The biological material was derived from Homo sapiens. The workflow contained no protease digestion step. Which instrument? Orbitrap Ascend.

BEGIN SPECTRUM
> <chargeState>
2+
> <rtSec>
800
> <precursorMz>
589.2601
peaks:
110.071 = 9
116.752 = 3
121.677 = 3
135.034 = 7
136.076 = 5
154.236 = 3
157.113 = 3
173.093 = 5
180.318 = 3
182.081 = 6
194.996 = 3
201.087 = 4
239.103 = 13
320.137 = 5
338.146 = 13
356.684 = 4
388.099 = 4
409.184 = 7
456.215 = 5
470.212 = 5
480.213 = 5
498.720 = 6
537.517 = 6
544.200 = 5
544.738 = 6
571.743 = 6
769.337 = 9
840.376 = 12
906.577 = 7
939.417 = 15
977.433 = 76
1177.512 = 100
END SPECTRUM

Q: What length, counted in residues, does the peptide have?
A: It has 11 residues.

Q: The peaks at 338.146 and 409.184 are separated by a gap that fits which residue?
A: Between the peaks lies a gap of 71.038, matching alanine (A), for which the residue mass is 71.037.

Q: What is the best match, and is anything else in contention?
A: AEHAKDTGEGY, firm

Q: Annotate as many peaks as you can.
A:
182.081 → y1+ +Y
239.103 → y2+ +G
769.337 → y7+
840.376 → y8+ +A
977.433 → y9+ +H
201.087 → b2+ +AE
338.146 → b3+ +H
409.184 → b4+ +A
939.417 → b9+
470.212 → b9++
498.720 → b10++ +G
480.213 → y9-H2O++
544.738 → y10-H2O++
320.137 → b3-H2O+
173.093 → a2+
1177.512 → precursor+
110.071 → imm. H
136.076 → imm. Y

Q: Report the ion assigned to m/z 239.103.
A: What appears at m/z 239.103 is y2+, namely the last 2 residues (GY), charge 1+.